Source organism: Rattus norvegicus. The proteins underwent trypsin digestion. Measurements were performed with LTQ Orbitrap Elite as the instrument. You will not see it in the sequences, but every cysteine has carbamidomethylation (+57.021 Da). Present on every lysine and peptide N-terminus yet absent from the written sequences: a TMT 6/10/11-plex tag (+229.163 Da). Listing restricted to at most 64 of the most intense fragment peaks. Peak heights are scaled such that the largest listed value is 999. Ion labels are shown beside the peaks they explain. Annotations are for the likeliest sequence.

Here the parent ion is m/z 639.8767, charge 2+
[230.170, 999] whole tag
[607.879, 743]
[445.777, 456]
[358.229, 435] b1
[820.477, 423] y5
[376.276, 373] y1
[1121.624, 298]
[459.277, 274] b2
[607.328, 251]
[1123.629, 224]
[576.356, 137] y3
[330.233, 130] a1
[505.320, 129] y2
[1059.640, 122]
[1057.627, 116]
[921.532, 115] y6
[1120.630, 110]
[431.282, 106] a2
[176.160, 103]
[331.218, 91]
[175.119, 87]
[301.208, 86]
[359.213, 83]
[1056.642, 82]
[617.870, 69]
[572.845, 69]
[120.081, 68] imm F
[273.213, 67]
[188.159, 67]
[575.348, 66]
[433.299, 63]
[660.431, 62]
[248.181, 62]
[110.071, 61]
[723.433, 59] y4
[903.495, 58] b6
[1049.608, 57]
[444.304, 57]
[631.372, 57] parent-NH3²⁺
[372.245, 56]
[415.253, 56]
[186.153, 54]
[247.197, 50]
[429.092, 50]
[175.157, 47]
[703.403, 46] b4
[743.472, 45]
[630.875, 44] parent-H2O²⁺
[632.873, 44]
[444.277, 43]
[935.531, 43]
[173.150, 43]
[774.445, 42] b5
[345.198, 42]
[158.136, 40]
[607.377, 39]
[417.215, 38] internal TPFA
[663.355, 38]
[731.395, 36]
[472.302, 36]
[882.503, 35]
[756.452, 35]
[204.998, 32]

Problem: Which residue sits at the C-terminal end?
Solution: Lysine (K).

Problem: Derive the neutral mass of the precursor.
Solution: 1277.739 Da, where the mass equals 2 times (m/z − 1.00728).

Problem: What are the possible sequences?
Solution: QTPFAEK - 0.99

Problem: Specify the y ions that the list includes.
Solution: y1, y2, y3, y4, y5 and y6.